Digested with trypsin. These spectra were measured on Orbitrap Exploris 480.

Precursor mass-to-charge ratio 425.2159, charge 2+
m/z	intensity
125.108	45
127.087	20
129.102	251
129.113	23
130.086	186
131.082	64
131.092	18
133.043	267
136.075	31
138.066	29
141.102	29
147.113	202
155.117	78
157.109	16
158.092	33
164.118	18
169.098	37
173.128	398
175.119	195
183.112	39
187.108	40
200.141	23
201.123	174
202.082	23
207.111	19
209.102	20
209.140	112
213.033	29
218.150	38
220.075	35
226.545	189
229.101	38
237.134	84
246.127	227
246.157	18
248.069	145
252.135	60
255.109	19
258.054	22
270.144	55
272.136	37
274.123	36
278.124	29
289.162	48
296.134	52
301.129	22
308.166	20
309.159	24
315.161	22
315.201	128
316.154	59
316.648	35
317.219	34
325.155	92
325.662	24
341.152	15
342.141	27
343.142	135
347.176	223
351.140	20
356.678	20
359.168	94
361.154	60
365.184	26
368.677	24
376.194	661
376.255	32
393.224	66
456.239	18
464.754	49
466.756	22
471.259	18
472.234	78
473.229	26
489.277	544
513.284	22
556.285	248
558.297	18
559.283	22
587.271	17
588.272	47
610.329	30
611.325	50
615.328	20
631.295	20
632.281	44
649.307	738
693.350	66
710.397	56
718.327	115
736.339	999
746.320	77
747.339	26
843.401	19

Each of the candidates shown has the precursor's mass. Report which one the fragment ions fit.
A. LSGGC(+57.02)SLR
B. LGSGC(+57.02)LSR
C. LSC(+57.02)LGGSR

(C)

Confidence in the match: almost certain
Peak labels: {"Imm-R": 129.113, "Imm-C(cam)": 133.043, "y1-18": 157.109, "y1-17": 158.092, "a2": 173.128, "y1": 175.119, "b2-18": 183.112, "b2": 201.123, "GGS internal": 202.082, "SC(+57.02)-28 internal": 220.075, "C(+57.02)L-28 internal": 246.127, "SC(+57.02) internal": 248.069, "C(+57.02)L internal": 274.123, "y6-18^2+": 316.154, "y6-17^2+": 316.648, "y6^2+": 325.155, "b3-18": 343.142, "y4-17": 359.168, "b3": 361.154, "y7^2+": 368.677, "y4": 376.194, "y5": 489.277, "y6-18": 631.295, "y6-17": 632.281, "y6": 649.307, "y7-18": 718.327, "y7": 736.339}